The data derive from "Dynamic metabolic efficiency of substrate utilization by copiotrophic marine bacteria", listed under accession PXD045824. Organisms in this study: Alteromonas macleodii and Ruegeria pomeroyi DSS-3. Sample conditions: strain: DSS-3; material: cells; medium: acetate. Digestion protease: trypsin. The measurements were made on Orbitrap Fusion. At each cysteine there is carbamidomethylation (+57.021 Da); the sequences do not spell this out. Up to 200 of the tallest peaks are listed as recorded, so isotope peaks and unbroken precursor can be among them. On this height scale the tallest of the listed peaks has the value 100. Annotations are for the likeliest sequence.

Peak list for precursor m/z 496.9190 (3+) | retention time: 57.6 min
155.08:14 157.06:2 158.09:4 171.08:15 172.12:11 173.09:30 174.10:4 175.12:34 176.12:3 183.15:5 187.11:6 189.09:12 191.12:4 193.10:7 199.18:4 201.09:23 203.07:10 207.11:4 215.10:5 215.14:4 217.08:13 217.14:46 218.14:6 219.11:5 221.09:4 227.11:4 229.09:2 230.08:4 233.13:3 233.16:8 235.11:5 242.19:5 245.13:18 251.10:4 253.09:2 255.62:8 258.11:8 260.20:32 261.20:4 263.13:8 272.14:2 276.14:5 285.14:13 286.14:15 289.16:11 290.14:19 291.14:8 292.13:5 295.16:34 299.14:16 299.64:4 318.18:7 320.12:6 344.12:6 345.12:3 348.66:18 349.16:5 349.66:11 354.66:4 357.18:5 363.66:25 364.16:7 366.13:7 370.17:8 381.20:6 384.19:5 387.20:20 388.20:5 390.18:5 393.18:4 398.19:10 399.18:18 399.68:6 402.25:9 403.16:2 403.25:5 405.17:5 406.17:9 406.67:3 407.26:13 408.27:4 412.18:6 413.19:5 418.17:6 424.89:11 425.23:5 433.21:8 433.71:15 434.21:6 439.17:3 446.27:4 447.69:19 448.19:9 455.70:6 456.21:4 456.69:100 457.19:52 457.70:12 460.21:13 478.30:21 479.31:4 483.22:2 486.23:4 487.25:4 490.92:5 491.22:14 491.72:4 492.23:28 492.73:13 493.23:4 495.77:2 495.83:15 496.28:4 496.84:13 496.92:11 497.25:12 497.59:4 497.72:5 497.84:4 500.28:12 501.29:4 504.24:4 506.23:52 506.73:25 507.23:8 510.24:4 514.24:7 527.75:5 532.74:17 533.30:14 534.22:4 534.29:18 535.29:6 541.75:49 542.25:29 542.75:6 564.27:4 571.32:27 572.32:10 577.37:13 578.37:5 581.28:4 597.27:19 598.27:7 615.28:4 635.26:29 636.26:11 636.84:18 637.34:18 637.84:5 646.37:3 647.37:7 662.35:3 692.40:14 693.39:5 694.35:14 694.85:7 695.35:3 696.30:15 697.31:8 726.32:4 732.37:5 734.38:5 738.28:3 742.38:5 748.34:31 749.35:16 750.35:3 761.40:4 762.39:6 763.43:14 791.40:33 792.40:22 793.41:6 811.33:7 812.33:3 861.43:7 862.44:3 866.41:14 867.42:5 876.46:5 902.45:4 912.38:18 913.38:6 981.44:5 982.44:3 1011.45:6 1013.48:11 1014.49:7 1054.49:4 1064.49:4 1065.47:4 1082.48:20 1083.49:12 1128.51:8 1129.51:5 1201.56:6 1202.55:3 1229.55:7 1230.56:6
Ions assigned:
y(2) +IK: 260.20
y(3) +F: 407.26
y(4) +A: 478.30
y(5) +V: 577.37
y(6) +D: 692.40
y(7) +A: 763.43
y(11) 2+: 636.84
y(11) 3+: 424.89
y(12) 2+ +D: 694.35
b(2) +TD: 217.08
b(4) +SR: 460.21
b(5) +H: 597.27
b(5) 2+: 299.14
b(6) +E: 726.32
b(6) 2+: 363.66
b(7) 2+ +A: 399.18
b(8) +D: 912.38
b(8) 2+: 456.69
b(9) +V: 1011.45
b(9) 2+: 506.23
b(10) +A: 1082.48
b(10) 2+: 541.75
b(11) +F: 1229.55
b(11) 2+: 615.28
y(2)-H2O: 242.19
b(6)-H2O 2+: 354.66
b(7)-H2O 2+: 390.18
b(8)-H2O 2+: 447.69
b(10)-H2O 2+: 532.74
a(2): 189.09
a(10): 1054.49
a(11): 1201.56
precursor-H2O 3+: 490.92
precursor 3+: 496.92
int ADV: 286.14
int VAF: 318.18
int ADVA: 357.18
int SRH: 381.20
int DVAF: 433.21
int SRHE: 510.24
y(2) iso1: 261.20
b(5) 2+ iso1: 299.64
b(6) 2+ iso1: 364.16
b(7) 2+ iso1: 399.68
y(3) iso1: 408.27
y(11) 3+ iso1: 425.23
b(8)-H2O 2+ iso1: 448.19
b(8) 2+ iso1: 457.19
b(8) 2+ iso2: 457.70
y(4) iso1: 479.31
b(9) 2+ iso1: 506.73
b(9) 2+ iso2: 507.23
b(10) 2+ iso1: 542.25
b(10) 2+ iso2: 542.75
y(5) iso1: 578.37
b(5) iso1: 598.27
y(11) 2+ iso1: 637.34
y(11) 2+ iso2: 637.84
y(12) 2+ iso1: 694.85
y(12) 2+ iso2: 695.35
b(8) iso1: 913.38
b(10) iso1: 1083.49
Candidate peptides:
  TDSRHEADVAFIK 0.99
Calculated mass: 1487.7369 Da | Share of listed intensity explained: 43% | Protein: Biotin carboxyl carrier protein of acetyl-CoA carboxylase (accB, Q5LUP2) | Species: Ruegeria pomeroyi | Measured neutral mass: 1487.735 Da | Order not fixed by the main ion series: S3-R4, I12-K13
Probably mixed in: AEGYALPDR/2 at m/z 496.24, with y(1) 175.12, b(2) 201.09, b(3) 258.11, y(2) 290.14, y(3) 387.20, y(4) 500.28, y(5) 571.32, y(6) 734.38, y(7) 791.40